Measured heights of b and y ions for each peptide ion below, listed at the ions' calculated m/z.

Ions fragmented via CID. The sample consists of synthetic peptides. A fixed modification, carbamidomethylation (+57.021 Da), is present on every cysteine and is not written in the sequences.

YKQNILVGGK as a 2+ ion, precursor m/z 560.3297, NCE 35
204.1343 2 y2
261.1557 18 y3
292.1656 28 b2
360.2242 11 y4
414.7505 5 y8^2
420.2242 46 b3
430.2554 1 b7^2
458.7662 2 b8^2
473.3082 16 y5
478.7980 13 y9^2
534.2671 2 b4
586.3923 4 y6
647.3511 7 b5
700.4352 28 y7
760.4352 6 b6
828.4938 100 y8
859.5036 25 b7
916.5251 3 b8
956.5887 2 y9
973.5466 4 b9

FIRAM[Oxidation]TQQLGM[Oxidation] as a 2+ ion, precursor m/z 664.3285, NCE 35
223.0747 27 y2
261.1598 3 b2
336.1588 25 y3
417.2609 28 b3
464.2173 25 y4
488.2980 9 b4
496.7527 7 b8^2
534.2523 7 y9^2
553.2948 14 b9^2
581.8055 13 b10^2
590.7943 3 y10^2
592.2759 12 y5
635.3334 26 b5
693.3236 16 y6
736.3810 19 b6
840.3590 5 y7
864.4396 49 b7
911.3961 25 y8
992.4982 60 b8
1067.4972 13 y9
1105.5823 100 b9
1162.6038 36 b10

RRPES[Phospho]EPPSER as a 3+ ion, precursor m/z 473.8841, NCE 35
175.1190 2 y1
270.1561 2 b4^2
293.1532 2 y5^2
357.6745 1 y6^2
418.1765 2 b6^2
441.1737 100 y7^2
466.7029 2 b7^2
488.2463 1 y4
554.2213 2 y9^2
585.2991 11 y5
623.2666 2 b10^2
714.3417 2 y6

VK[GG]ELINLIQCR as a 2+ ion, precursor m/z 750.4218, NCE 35
335.1496 23 y2
342.2136 17 b2
345.1918 3 y5^2
349.2158 4 b5^2
402.2133 4 y6^2
458.7553 6 y7^2
463.2082 63 y3
471.2562 17 b3
515.2973 3 y8^2
519.3213 2 b8^2
576.2922 59 y4
583.3506 9 b9^2
584.3402 34 b4
663.3659 6 b10^2
689.3763 34 y5
697.4243 76 b5
700.8876 42 y10^2
803.4193 100 y6
811.4672 12 b6
916.5033 50 y7
924.5513 33 b7
1029.5874 45 y8
1037.6354 37 b8
1158.6300 60 y9
1165.6940 14 b9
1325.7246 7 b10

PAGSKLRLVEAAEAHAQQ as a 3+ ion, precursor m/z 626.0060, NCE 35
275.1350 5 y2
346.1721 5 y3
355.7190 2 b7^2
412.2610 2 b8^2
441.2456 5 b5
461.7953 31 b9^2
483.2310 7 y4
526.3166 26 b10^2
527.2516 5 y10^2
554.2681 19 y5
561.8351 24 b11^2
597.3537 29 b12^2
661.8442 50 y12^2
683.3107 12 y6
697.3936 31 b14^2
718.3862 24 y13^2
754.3478 17 y7
765.9230 79 b15^2
782.4337 12 y14^2
801.4415 98 b16^2
823.5148 2 b8
825.3849 19 y8
854.4604 86 y16^2
865.4708 100 b17^2
889.9790 29 y17^2
922.5833 5 b9
954.4276 14 y9
1393.7798 5 b14

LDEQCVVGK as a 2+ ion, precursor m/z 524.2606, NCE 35
201.6392 1 y4^2
204.1343 87 y2
229.1183 52 b2
303.2027 69 y3
358.1609 15 b3
402.2711 22 y4
410.2051 31 y7^2
467.7186 19 y8^2
486.2195 18 b4
562.3018 55 y5
646.2501 9 b5
690.3604 46 y6
745.3185 21 b6
819.4029 100 y7
844.3869 57 b7
901.4084 24 b8
934.4299 30 y8

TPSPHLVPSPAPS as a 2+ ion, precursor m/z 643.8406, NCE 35
203.1026 28 y2
371.1925 11 y4
383.1925 2 b4
452.7480 3 y9^2
458.2245 2 y5
501.2744 5 y10^2
507.2744 1 b10^2
520.2514 4 b5
542.7929 9 b11^2
544.7904 3 y11^2
555.2773 50 y6
591.3193 19 b12^2
593.3168 10 y12^2
633.3355 12 b6
654.3457 15 y7
732.4039 57 b7
767.4298 1 y8
829.4567 3 b8
904.4887 2 y9
916.4887 20 b9
1001.5414 3 y10
1013.5414 1 b10
1084.5786 100 b11
1088.5735 2 y11

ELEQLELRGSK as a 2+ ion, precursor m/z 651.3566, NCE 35
243.1339 14 b2
291.1663 21 y3
372.1765 14 b3
447.2674 36 y4
465.7720 43 y8^2
530.2933 50 y9^2
560.3515 71 y5
578.3038 7 b10^2
586.8353 57 y10^2
613.3192 21 b5
689.3940 100 y6
742.3618 14 b6
802.4781 79 y7
930.5367 36 y8
1011.5469 29 b8
1059.5793 21 y9
1155.6005 36 b10